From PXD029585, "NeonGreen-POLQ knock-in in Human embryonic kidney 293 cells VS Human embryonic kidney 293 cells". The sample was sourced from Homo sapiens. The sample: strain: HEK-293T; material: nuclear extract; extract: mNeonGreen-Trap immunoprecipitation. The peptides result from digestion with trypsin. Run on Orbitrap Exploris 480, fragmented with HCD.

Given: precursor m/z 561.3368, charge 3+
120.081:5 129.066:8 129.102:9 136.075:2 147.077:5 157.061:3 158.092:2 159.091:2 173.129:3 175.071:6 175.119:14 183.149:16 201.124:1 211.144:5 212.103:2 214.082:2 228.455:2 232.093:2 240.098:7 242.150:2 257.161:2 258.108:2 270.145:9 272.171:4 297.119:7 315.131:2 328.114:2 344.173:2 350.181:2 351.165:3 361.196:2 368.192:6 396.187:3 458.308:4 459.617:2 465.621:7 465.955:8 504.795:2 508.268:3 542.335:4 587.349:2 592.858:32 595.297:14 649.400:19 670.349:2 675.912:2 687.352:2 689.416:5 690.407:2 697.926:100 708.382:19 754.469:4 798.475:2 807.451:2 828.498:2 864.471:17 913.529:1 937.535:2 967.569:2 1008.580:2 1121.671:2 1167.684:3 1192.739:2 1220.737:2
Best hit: SSIPITVRQLEAIVR - 99%
Backbone bonds with an ion: 9 of 14
Source protein: DNA replication licensing factor MCM5 (MCM5, P33992)
Location: 604-618
Precursor neutral mass: 1680.989 Da
Fragment ions:
120.081 5 none
129.066 8 none
129.102 9 none
136.075 2 none
147.077 5 a2
157.061 3 b2-H2O
158.092 2 y1-NH3
159.091 2 none
173.129 3 int(SI-CO)
175.071 6 b2
175.119 14 y1
183.149 16 int(IP-CO)
201.124 1 int(SI)
211.144 5 int(IP)
212.103 2 none
214.082 2 none
228.455 2 none
232.093 2 none
240.098 7 none
242.150 2 int(QL)
257.161 2 y2-NH3
258.108 2 none
270.145 9 b3-H2O
272.171 4 none
297.119 7 none
315.131 2 none
328.114 2 none
344.173 2 none
350.181 2 none
351.165 3 none
361.196 2 none
368.192 6 none
396.187 3 none
458.308 4 y4
459.617 2 none
465.621 7 y12³⁺
465.955 8 y12³⁺ isotope
504.795 2 none
508.268 3 none
542.335 4 y9²⁺
587.349 2 y5
592.858 32 y10²⁺
595.297 14 none
649.400 19 y11²⁺
670.349 2 none
675.912 2 none
687.352 2 none
689.416 5 y12-NH3²⁺
690.407 2 none
697.926 100 y12²⁺
708.382 19 none
754.469 4 y13²⁺
798.475 2 none
807.451 2 none
828.498 2 y7
864.471 17 none
913.529 1 none
937.535 2 none
967.569 2 y8-NH3
1008.580 2 none
1121.671 2 none
1167.684 3 y10-NH3
1192.739 2 none
1220.737 2 none
Likely co-fragmented peptide: EQGVLSFWR [z=2] - b2 = 258.108, b3 = 315.131, y2 = 361.196, y3 = 508.268, y4 = 595.297, y5 = 708.382, y6 = 807.451, y7 = 864.471